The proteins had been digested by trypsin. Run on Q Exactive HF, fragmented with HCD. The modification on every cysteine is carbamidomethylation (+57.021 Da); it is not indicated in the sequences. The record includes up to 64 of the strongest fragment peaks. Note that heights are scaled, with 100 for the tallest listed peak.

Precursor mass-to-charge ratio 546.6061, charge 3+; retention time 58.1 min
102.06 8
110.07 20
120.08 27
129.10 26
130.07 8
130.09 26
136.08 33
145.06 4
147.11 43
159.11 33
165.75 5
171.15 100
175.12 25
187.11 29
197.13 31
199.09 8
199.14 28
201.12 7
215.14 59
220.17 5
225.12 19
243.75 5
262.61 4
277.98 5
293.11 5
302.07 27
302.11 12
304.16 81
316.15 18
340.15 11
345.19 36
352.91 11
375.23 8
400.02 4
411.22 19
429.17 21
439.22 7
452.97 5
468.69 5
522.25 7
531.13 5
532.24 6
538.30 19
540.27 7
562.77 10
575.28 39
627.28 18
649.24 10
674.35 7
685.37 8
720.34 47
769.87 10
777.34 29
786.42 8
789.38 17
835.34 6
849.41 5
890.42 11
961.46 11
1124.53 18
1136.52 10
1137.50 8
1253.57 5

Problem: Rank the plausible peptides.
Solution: VVSVEYALKDDDER
ID confidence: near certain

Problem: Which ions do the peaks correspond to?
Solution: 102.06: imm. E | 136.08: imm. Y | 171.15: a2 | 175.12: y1 | 199.14: b2 | 304.16: y2 | 316.15: int. SVE | 562.77: y9(2+) | 627.28: y10(2+) | 649.24: y5 | 720.34: y12(2+) | 769.87: y13(2+) | 777.34: y6 | 890.42: y7 | 961.46: y8 | 1124.53: y9 | 1253.57: y10

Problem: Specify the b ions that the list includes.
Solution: b2.

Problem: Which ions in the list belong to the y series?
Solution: y1, y2, y5, y6, y7, y8, y9, y10, y12 and y13.

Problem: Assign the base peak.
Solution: m/z 171.15 corresponds to a2, i.e. the first 2 residues (VV), charge 1+, minus CO.